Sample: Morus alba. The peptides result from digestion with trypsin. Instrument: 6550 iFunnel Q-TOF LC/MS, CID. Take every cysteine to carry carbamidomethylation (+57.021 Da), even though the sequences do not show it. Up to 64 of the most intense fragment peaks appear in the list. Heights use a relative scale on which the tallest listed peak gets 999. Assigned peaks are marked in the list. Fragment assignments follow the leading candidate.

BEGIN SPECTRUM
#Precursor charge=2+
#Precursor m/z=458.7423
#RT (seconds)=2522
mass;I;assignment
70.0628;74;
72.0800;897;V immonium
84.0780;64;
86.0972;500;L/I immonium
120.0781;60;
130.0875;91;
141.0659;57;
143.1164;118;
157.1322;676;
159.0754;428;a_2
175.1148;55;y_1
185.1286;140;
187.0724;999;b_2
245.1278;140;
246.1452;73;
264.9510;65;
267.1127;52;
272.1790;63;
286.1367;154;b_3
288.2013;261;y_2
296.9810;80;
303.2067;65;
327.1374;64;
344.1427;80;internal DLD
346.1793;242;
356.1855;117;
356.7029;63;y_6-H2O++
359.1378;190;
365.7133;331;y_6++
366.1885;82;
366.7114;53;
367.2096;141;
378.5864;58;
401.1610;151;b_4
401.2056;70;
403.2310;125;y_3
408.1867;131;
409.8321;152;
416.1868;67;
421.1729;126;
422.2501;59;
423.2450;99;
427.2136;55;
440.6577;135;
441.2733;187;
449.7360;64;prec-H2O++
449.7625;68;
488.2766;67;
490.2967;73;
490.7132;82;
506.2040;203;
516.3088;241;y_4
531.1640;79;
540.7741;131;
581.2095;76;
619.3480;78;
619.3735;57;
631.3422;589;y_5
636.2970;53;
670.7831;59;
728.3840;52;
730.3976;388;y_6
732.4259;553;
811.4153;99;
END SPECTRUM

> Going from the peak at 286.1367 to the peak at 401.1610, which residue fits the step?
A difference of 115.0243 is observed; it matches aspartate (D), residue mass 115.0269.

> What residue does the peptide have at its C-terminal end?
Residue: arginine (R).

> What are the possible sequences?
DAVDLDIR [99%]

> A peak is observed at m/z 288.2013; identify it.
mz=288.2013; ion=y_2; description=the last 2 residues (IR), charge 1+